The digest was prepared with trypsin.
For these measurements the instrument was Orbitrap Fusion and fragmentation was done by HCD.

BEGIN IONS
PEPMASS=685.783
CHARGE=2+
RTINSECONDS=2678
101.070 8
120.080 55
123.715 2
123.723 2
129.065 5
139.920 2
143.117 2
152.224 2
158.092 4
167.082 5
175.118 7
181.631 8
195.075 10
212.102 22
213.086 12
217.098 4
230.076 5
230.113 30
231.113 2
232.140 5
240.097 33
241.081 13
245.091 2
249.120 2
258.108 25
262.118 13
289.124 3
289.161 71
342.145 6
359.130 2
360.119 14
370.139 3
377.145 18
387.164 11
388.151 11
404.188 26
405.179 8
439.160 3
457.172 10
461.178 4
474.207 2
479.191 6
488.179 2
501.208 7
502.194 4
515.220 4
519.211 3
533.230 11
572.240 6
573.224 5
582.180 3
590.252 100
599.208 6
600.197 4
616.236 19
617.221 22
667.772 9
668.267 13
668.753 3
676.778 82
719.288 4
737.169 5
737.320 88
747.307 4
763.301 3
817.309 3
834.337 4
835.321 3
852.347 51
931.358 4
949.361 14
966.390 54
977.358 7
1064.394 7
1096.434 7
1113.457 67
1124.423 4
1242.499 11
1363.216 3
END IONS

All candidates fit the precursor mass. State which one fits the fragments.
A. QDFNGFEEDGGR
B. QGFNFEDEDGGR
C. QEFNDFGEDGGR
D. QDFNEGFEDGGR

C, QEFNDFGEDGGR. b and y ions that find a matching peak: 7 for A, 6 for B, 13 for C and 7 for D.

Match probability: 99%
Interpreted peaks: [(101.070, "a(1)"), (120.080, "imm F"), (158.092, "y(1)-NH3"), (175.118, "y(1)"), (230.076, "ND internal"), (230.113, "a(2)"), (232.140, "y(2)"), (240.097, "b(2)-H2O"), (241.081, "b(2)-NH3"), (258.108, "b(2)"), (262.118, "FN internal"), (289.161, "y(3)"), (377.145, "FND internal"), (387.164, "b(3)-H2O"), (388.151, "b(3)-NH3"), (404.188, "y(4)"), (405.179, "b(3)"), (501.208, "b(4)-H2O"), (502.194, "b(4)-NH3"), (515.220, "y(5)-H2O"), (533.230, "y(5)"), (572.240, "y(6)-H2O"), (573.224, "y(6)-NH3"), (590.252, "y(6)"), (616.236, "b(5)-H2O"), (617.221, "b(5)-NH3"), (676.778, "precursor-H2O 2+"), (737.320, "y(7)"), (763.301, "b(6)-H2O"), (834.337, "y(8)-H2O"), (835.321, "y(8)-NH3"), (852.347, "y(8)"), (949.361, "b(8)-H2O"), (966.390, "y(9)"), (1064.394, "b(9)-H2O"), (1096.434, "y(10)-NH3"), (1113.457, "y(10)"), (1242.499, "y(11)")]